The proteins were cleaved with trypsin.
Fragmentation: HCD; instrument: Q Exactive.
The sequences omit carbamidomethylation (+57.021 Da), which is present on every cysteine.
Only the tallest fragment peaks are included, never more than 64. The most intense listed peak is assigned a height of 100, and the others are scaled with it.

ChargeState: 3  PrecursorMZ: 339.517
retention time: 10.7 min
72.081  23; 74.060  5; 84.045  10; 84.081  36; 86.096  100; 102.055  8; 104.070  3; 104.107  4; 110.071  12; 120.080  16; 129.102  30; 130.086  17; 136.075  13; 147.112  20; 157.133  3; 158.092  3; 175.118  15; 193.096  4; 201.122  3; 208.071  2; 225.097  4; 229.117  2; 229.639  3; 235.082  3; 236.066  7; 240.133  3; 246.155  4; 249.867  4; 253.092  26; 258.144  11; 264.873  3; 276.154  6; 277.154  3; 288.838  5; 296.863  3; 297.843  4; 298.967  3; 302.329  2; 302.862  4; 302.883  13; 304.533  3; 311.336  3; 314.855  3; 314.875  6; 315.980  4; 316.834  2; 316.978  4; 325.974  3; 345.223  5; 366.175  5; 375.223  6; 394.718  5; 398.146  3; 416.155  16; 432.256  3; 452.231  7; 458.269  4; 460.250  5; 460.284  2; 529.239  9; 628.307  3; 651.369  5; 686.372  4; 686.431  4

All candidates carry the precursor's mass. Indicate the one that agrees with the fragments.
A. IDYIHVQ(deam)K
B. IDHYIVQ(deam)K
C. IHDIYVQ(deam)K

Answer: B

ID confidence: very strong, 99%
Ions assigned:
m/z 72.081: Imm-V
m/z 74.060: y1 2+
m/z 84.081: Imm-K-NH3
m/z 86.096: Imm-L/I
m/z 110.071: Imm-H
m/z 129.102: y1-H2O
m/z 130.086: y1-NH3
m/z 136.075: Imm-Y
m/z 147.112: y1
m/z 201.122: a2
m/z 225.097: internal DH-CO
m/z 229.117: b2
m/z 253.092: internal DH
m/z 258.144: y2-H2O
m/z 276.154: y2
m/z 277.154: internal YI
m/z 366.175: b3
m/z 375.223: y3
m/z 394.718: y6 2+
m/z 416.155: internal DHY
m/z 452.231: y7 2+
m/z 529.239: b4
m/z 651.369: y5